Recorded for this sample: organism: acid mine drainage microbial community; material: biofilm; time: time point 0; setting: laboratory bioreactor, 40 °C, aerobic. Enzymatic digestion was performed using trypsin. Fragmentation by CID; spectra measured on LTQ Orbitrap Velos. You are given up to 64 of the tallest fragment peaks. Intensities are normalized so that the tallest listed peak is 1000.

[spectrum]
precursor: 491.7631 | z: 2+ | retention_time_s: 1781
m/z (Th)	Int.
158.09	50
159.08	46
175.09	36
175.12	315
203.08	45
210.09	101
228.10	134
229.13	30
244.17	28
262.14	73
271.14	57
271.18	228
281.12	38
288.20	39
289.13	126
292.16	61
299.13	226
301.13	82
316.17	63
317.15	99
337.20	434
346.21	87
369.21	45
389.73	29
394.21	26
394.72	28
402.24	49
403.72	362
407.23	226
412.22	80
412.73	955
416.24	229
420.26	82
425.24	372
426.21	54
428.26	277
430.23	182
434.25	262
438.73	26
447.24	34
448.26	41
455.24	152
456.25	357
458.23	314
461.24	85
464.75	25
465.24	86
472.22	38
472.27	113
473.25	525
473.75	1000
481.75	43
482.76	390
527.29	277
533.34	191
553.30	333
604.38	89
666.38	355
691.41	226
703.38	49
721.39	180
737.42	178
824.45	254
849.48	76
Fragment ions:
y2 +KD: 262.14
y4 +KY: 553.30
y5 +I: 666.38
y6 +A: 737.42
y6^2+: 369.21
y7 +S: 824.45
y7^2+: 412.73
y8^2+ +S: 456.25
b2 +AS: 159.08
b4 +SA: 317.15
b5 +I: 430.23
b7 +KY: 721.39
b8 +K: 849.48
b8^2+: 425.24
y7-18^2+: 403.72
y8-18^2+: 447.24
b3-18: 228.10
b4-18: 299.13
b5-18: 412.22
b7-18: 703.38
b8-18^2+: 416.24
prec-18^2+: 482.76
internal-KY: 292.16
internal-KYK: 420.26
internal-IKYK: 533.34
ID: ASSAIKYKD [0.99]
Theoretical neutral mass: 981.5131 Da | Precursor error: -1.5 ppm | Intensity explained: 48% | Bonds covered: 7 of 8 | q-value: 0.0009